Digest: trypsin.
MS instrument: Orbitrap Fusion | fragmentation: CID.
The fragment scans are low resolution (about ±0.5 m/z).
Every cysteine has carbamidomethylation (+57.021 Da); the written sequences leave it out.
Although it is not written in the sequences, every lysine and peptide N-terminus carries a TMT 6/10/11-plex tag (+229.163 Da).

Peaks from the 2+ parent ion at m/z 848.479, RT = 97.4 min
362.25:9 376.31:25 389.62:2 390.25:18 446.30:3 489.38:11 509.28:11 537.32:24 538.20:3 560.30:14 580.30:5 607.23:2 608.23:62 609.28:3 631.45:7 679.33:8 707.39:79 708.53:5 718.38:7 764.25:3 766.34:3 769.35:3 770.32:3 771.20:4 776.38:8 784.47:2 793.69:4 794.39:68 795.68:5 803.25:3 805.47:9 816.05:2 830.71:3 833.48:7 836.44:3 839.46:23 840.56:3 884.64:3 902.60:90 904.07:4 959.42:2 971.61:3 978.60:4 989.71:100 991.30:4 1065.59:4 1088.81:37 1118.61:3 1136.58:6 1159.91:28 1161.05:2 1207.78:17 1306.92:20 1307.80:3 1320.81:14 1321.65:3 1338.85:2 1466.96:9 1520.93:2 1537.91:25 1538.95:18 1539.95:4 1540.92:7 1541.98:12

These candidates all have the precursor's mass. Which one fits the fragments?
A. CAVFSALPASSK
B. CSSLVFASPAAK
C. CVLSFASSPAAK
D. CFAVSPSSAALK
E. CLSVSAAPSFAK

Choose D, CFAVSPSSAALK. Matched b and y ions by option: 12 for A, 5 for B, 7 for C, 22 for D and 5 for E.

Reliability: confident
Labelled peaks: 362.25 -> a1; 376.31 -> y1; 390.25 -> b1; 489.38 -> y2; 509.28 -> a2; 537.32 -> b2; 538.20 -> b2 isotope; 560.30 -> y3; 608.23 -> b3; 609.28 -> b3 isotope; 631.45 -> y4; 679.33 -> a4; 707.39 -> b4; 708.53 -> b4 isotope; 718.38 -> y5; 766.34 -> a5; 776.38 -> b5-H2O; 794.39 -> b5; 805.47 -> y6; 839.46 -> precursor-H2O^2+; 884.64 -> y7-H2O; 902.60 -> y7; 971.61 -> y8-H2O; 978.60 -> b7; 989.71 -> y8; 1065.59 -> b8; 1088.81 -> y9; 1118.61 -> b9-H2O; 1136.58 -> b9; 1159.91 -> y10; 1161.05 -> y10 isotope; 1207.78 -> b10; 1306.92 -> y11; 1307.80 -> y11 isotope; 1320.81 -> b11; 1321.65 -> b11 isotope